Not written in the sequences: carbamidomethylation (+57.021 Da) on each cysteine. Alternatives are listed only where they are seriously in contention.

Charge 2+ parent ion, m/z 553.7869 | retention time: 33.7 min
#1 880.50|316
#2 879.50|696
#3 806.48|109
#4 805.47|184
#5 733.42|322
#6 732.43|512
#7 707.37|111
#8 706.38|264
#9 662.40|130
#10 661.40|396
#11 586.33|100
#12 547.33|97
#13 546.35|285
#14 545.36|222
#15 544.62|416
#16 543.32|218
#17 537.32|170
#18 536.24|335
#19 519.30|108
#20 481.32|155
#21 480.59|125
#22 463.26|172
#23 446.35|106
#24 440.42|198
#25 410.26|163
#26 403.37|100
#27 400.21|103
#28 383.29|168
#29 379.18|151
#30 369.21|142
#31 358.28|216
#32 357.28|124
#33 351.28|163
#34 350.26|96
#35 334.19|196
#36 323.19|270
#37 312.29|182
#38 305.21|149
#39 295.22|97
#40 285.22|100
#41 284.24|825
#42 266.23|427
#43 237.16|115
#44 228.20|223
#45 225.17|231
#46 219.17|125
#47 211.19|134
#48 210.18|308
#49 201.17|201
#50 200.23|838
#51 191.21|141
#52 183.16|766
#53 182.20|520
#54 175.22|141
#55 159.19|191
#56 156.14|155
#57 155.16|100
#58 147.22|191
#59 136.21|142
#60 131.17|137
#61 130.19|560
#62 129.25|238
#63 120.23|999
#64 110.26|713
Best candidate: QVFADYVHK
Assignment confidence: 0.99
Alternative assignments: n/a
Mods: none; Precursor error: +3.3 ppm; Share of listed intensity explained: 55%; Cleavages seen: 7 of 8; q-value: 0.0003; Order not shown by the fragments: Q1-V2
Peak assignments: 110.26: imm H, 120.23: imm F, 136.21: imm Y, 147.22: y1, 200.23: a2, 210.18: b2-H2O, 228.20: b2, 266.23: y2-H2O, 284.24: y2, 357.28: b3-H2O, 358.28: b3-NH3, 383.29: y3, 440.42: y7^2, 446.35: b4, 543.32: b5-H2O, 544.62: precursor-H2O^2, 546.35: y4, 547.33: y4 iso1, 661.40: y5, 662.40: y5 iso1, 706.38: b6-H2O, 732.43: y6, 805.47: b7-H2O, 806.48: b7-H2O iso1, 879.50: y7, 880.50: y7 iso1

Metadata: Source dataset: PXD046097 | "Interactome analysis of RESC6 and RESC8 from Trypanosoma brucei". Taxon: Trypanosoma brucei. The sample: strain: procyclic form 29-13; material: mitochondrial extract; extract: streptavidin pulldown of biotinylated proteins; genotype: RESC8-TurboID, RESC14 RNAi. Enzyme used for proteolysis: trypsin. The spectra come from Orbitrap Fusion Lumos, and fragmentation was by HCD. Fragment m/z values are accurate only to about 0.5.